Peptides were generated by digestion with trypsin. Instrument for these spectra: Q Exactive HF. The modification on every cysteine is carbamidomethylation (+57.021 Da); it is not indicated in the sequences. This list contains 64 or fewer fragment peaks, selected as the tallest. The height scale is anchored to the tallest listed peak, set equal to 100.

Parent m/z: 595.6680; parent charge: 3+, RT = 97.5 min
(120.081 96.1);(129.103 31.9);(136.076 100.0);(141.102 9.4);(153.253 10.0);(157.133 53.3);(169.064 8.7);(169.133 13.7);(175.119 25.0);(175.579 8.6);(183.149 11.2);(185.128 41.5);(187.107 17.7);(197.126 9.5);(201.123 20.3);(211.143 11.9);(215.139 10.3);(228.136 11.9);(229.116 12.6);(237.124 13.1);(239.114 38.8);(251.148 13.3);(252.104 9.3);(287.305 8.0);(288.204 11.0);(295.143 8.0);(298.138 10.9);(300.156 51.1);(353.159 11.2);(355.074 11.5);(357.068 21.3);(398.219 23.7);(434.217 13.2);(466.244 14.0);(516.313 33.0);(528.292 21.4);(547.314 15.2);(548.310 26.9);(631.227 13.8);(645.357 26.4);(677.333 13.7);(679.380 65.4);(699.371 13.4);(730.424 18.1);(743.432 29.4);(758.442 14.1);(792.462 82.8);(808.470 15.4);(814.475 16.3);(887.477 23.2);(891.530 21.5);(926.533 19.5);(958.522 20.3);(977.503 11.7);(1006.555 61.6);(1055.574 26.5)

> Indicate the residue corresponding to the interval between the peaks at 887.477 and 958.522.
The gap is 71.045, which matches alanine (A), residue mass 71.037.

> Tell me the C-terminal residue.
R, that is, arginine.

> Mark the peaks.
y1 +R 175.119; y2 +L 288.204; y4 +DL 516.313; y5 +E 645.357; y6 +L 758.442; y7 +E 887.477; y8 +A 958.522; y9 +P 1055.574; y9 2+ 528.292; b7 730.424; b2-NH3 211.143; int(PAE) 298.138; imm F 120.081

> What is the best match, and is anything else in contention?
- VKGFQVAPAELEDLLR (high)

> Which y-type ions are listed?
y1, y2, y4, y5, y6, y7, y8 and y9.